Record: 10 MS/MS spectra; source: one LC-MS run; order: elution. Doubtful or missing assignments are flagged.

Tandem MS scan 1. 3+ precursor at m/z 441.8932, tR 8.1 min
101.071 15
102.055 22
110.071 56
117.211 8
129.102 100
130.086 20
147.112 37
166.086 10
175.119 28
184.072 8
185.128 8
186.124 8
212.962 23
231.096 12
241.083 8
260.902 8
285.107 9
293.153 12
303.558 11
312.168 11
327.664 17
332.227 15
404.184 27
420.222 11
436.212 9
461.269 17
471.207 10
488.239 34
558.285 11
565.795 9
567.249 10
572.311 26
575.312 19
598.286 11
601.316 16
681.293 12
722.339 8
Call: KTEEIM[+15.9949]NEGKK selected as M+1
Confidence: almost certain
Next best: none found
Fragment annotation: 102.055 immonium E; 129.102 y1-H2O; 130.086 y1-NH3; 147.112 y1; 332.227 y3; 420.222 parent-CH4SO^3; 461.269 y4; 471.207 b4-NH3; 558.285 y5-NH3; 575.312 y5; 601.316 b5; 722.339 y6

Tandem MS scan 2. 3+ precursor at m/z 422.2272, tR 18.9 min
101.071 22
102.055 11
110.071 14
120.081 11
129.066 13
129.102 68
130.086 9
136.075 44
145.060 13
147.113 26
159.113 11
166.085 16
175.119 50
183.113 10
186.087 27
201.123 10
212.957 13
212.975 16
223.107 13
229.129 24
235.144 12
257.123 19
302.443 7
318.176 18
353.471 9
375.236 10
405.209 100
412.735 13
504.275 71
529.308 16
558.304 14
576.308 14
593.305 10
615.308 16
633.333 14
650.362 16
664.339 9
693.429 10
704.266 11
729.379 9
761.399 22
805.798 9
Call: KFVGGSGQVSE[+14.0157]R
Confidence: highly likely
Next best: none found
Fragment annotation: 101.071 immonium Q; 120.081 immonium F; 175.119 y1; 318.176 y2; 375.236 b3; 405.209 y3; 504.275 y4; 558.304 b6-H2O; 576.308 b6; 615.308 y5-NH3; 633.333 b7; 761.399 b8

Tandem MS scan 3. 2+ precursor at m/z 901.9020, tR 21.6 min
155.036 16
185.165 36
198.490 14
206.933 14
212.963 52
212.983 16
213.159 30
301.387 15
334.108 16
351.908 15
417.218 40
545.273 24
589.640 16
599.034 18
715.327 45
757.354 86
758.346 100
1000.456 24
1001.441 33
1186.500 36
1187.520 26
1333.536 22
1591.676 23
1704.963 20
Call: LVAGEM[+15.9949]GQN[+0.9840]EPDQGGQR
Confidence: about even
Next best: LVAGEM[+15.9949]GQ[+0.9840]NEPDQGGQR (less likely)
These differ only in where the modification sits.
Fragment annotation (best match): 185.165 a2; 213.159 b2; 334.108 int. GEM[+15.9949]; 417.218 y4; 545.273 y5; 757.354 y7; 1186.500 y11; 1333.536 y12

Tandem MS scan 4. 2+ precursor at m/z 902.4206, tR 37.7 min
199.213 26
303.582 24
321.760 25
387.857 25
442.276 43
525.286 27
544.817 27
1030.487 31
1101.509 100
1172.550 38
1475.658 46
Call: AGSLSSEAAQEDTN[+0.9840]GPLR
Confidence: highly likely
Next best: none found
Fragment annotation: 442.276 y4; 1030.487 y9; 1101.509 y10; 1172.550 y11; 1475.658 y14

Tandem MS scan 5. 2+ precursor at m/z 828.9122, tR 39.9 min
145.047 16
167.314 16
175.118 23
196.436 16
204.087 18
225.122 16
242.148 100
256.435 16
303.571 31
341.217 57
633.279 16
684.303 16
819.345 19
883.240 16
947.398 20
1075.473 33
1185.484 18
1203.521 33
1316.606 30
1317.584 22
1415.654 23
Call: unknown

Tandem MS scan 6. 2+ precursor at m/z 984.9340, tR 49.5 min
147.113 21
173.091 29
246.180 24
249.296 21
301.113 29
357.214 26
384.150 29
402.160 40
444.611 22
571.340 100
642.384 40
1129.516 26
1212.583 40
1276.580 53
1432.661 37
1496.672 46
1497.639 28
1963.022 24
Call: TANDAGYFD[-18.0106]NEM[+15.9949]APVEVK
Confidence: about even
Next best: TANDAGYFDNE[-18.0106]M[+15.9949]APVEVK (less likely)
These differ only in where the modification sits.
Fragment annotation (best match): 147.113 y1; 173.091 b2; 246.180 y2; 301.113 int. AND; 357.214 y3-H2O; 384.150 b4-H2O; 402.160 b4; 571.340 y5; 642.384 y6; 1129.516 y10; 1212.583 y11-CH4SO; 1276.580 y11; 1432.661 y13-CH4SO; 1496.672 y13

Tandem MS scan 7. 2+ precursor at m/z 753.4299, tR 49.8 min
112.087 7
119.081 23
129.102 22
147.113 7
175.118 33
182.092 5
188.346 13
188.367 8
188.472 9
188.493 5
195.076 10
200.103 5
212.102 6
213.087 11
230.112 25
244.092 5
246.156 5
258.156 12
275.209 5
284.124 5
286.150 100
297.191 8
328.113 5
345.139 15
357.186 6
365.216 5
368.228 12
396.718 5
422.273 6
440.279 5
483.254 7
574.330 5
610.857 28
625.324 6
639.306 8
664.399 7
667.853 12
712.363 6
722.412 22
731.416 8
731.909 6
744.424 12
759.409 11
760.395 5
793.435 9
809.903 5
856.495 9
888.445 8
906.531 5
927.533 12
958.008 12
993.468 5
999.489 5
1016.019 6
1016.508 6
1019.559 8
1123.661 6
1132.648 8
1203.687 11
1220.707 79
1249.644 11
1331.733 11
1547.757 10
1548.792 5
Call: [+27.9949]-TRPPVAAAAVGLAQR
Confidence: more likely than not
Next best: none found
Fragment annotation: 112.087 immonium R-NH3; 175.118 y1; 200.103 int. AQ; 258.156 a2; 286.150 b2; 357.186 y3-NH3; 365.216 int. PPVA; 396.718 b8^2; 610.857 y13^2; 744.424 parent-H2O^2; 856.495 y9; 927.533 y10; 1019.559 b11; 1123.661 y12; 1132.648 b12; 1203.687 b13; 1220.707 y13; 1331.733 b14

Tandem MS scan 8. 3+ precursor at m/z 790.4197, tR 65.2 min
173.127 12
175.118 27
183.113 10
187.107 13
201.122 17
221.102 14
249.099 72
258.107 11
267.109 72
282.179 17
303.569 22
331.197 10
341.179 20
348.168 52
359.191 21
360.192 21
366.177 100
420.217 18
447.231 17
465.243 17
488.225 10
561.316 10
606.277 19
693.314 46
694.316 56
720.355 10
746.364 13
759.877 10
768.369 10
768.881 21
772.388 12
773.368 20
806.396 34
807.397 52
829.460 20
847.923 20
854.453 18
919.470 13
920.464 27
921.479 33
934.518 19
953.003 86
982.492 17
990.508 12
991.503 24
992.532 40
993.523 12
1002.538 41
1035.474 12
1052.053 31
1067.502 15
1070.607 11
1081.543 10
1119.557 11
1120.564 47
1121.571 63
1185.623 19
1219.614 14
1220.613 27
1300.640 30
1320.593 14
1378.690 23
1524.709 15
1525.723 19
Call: EHVVPIAVSHN[+0.9840]DQIWQIQVR
Confidence: highly likely
Next best: none found
Fragment annotation: 175.118 y1; 249.099 b2-H2O; 267.109 b2; 282.179 int. PIA; 348.168 b3-H2O; 366.177 b3; 447.231 b4-H2O; 465.243 b4; 829.460 y6; 847.923 y14^2; 953.003 y16^2; 993.523 y17-H2O^2; 1002.538 y17^2; 1052.053 y18^2; 1070.607 y8; 1185.623 y9; 1300.640 y10

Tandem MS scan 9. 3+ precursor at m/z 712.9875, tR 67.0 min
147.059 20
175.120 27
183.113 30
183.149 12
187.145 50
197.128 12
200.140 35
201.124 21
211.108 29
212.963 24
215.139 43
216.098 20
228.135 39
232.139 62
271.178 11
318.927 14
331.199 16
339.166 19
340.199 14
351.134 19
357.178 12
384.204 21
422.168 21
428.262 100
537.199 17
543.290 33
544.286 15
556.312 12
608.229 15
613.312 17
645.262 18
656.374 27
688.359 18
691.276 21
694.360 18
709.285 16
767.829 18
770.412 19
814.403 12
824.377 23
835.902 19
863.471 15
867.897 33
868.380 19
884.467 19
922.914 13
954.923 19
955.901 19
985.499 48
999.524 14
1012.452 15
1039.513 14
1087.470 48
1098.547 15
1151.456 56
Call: LNC[+71.0371]SLFVHPWDM[+15.9949]QMDGR selected as M+1
Confidence: about even
Next best: LNC[+71.0371]SLFVHPWDMQM[+15.9949]DGR selected as M+1 (less likely)
These differ only in where the modification sits.
Fragment annotation (best match): 175.120 y1; 200.140 a2; 211.108 b2-NH3; 228.135 b2; 232.139 y2; 384.204 int. FVH; 767.829 y12^2; 824.377 y13^2; 867.897 y14^2; 922.914 y15-CH4SO^2; 954.923 y15^2; 985.499 b8; 1087.470 y9-CH4SO; 1151.456 y9

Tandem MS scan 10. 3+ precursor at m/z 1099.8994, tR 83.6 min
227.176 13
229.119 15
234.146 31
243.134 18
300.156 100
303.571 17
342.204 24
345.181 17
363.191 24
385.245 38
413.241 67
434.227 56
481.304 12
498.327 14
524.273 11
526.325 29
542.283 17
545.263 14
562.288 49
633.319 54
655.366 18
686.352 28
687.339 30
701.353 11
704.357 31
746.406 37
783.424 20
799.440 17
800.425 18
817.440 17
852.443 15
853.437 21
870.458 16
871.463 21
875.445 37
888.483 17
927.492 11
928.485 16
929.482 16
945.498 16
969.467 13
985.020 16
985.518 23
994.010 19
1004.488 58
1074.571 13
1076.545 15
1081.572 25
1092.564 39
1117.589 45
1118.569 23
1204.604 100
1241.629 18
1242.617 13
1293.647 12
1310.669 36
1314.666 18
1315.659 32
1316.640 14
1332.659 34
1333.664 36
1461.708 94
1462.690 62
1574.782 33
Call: SPQERSQVLQ[+0.9840]RLADLLEQSLEELAQAESK selected as M+1
Confidence: less likely
Next best: SPQ[+0.9840]ERSQVLQRLADLLEQSLEELAQAESK selected as M+1 (less likely); SPQERSQ[+0.9840]VLQRLADLLEQSLEELAQAESK selected as M+1 (less likely); SPQERSQVLQRLADLLEQSLEELAQAESK selected as M+2 (less likely)
A deamidated peptide is hard to tell from a heavier isotope of the unmodified one.
Fragment annotation (best match): 227.176 int. LL; 229.119 int. DL; 234.146 y2; 243.134 int. LQ[+0.9840]; 300.156 int. LAD; 342.204 int. VLQ[+0.9840]; 345.181 y3-H2O; 363.191 y3; 413.241 int. LADL; 434.227 y4; 545.263 y5-NH3; 562.288 y5; 633.319 y6; 746.406 y7; 853.437 b15-NH3^2; 875.445 y8; 928.485 y17-H2O^2; 985.020 y18-H2O^2; 985.518 y18-NH3^2; 994.010 y18^2; 1004.488 y9; 1081.572 b19-H2O^2; 1117.589 y10; 1204.604 y11; 1293.647 b11-NH3; 1310.669 b11; 1314.666 y12-H2O; 1315.659 y12-NH3; 1332.659 y12; 1333.664 y12 M+1; 1461.708 y13; 1574.782 y14

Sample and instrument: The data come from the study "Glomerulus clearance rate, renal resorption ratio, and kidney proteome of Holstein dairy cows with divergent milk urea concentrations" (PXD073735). Source species: Bos taurus. The protein sample was treated with trypsin for digestion. For these measurements the instrument was Q Exactive HF.